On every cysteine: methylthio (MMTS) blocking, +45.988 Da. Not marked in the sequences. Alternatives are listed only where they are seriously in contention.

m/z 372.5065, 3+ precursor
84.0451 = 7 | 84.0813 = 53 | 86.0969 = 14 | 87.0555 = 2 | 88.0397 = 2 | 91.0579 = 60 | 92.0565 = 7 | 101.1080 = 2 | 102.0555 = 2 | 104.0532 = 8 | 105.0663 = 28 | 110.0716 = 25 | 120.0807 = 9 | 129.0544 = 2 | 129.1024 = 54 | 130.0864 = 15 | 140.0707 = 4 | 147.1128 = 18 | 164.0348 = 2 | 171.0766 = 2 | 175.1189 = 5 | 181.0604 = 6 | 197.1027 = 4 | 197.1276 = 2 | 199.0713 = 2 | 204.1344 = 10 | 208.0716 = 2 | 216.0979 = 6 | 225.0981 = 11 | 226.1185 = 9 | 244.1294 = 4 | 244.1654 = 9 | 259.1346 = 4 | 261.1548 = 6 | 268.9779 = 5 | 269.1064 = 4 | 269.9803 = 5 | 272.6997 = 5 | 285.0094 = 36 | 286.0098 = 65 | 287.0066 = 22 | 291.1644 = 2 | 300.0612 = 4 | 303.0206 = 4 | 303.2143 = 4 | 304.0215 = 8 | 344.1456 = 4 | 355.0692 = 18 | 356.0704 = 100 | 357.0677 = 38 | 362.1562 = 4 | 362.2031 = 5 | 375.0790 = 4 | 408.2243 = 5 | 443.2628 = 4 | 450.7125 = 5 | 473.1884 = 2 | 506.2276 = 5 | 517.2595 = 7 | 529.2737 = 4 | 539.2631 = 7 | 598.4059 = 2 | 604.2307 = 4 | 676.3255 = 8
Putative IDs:
1. SQSHHMFNK [very strong, 99%]
Formula: C47H70N16O14S
Precursor mass error: -0.1 ppm
Cleavages seen: 6 of 8
Identified fragments:
84.0451: immonium Q-NH3
84.0813: immonium K-NH3
87.0555: immonium N
101.1080: immonium K
104.0532: immonium M
110.0716: immonium H
120.0807: immonium F
129.1024: y1-H2O
130.0864: y1-NH3
147.1128: y1
199.0713: b2-NH3
216.0979: b2
244.1294: y2-NH3
261.1548: y2
408.2243: y3
450.7125: y7(2+)
506.2276: y8-NH3(2+)
539.2631: y4
676.3255: y5

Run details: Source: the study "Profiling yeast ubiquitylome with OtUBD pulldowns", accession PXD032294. The sample material stems from Saccharomyces cerevisiae. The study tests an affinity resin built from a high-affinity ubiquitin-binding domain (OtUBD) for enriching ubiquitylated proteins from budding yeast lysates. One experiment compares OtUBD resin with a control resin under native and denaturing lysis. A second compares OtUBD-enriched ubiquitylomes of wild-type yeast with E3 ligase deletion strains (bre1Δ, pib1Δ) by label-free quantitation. Sample conditions: material: whole cell lysate, affinity pulldown eluate; medium: YPD; time: mid-exponential phase. Digestion protease: trypsin. Run on Q Exactive.